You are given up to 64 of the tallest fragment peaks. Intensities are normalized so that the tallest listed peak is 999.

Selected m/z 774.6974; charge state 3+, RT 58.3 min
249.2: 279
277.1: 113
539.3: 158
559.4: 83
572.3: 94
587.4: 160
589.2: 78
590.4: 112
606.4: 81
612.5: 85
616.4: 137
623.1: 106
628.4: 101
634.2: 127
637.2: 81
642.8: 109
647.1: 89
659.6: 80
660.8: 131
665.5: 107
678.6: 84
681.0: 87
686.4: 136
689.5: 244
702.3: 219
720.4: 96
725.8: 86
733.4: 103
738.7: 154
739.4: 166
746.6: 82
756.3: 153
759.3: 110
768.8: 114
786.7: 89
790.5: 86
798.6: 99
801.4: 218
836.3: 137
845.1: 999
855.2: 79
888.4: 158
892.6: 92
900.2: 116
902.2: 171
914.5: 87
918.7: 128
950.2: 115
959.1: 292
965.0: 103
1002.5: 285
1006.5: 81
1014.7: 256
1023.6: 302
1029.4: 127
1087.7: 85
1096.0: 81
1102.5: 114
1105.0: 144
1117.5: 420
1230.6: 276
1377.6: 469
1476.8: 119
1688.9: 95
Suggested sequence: IYENNPDVFIDNSVDHFQR (confident)
Mods: none
Theoretical neutral mass: 2321.0713 Da
Intensity explained: 55%
Bonds covered: 14 of 18
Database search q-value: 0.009
Protein match: Myozenin-1 isoform X1 (MYOZ1, A0A6J0TEF1)
Protein positions: 73-91
Cleavage: one end was not made by the enzyme
Fragment matches:
mz,ion
249.2,a2
277.1,b2
559.4,y9++
587.4,y4
634.2,b5
660.8,b11++
689.5,y11++
702.3,y5
768.8,p-H2O+++
801.4,y6
845.1,y14++
888.4,y7
902.2,y15++
959.1,y16++
1002.5,y8
1023.6,y17++
1096.0,y18-H2O++
1105.0,y18++
1117.5,y9
1230.6,y10
1377.6,y11
1476.8,y12
1688.9,y14

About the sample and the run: Source organism: Pogona vitticeps. The peptides come from proteins digested with trypsin. Instrument: Orbitrap Fusion Lumos. Fragment m/z values are accurate only to about 0.5.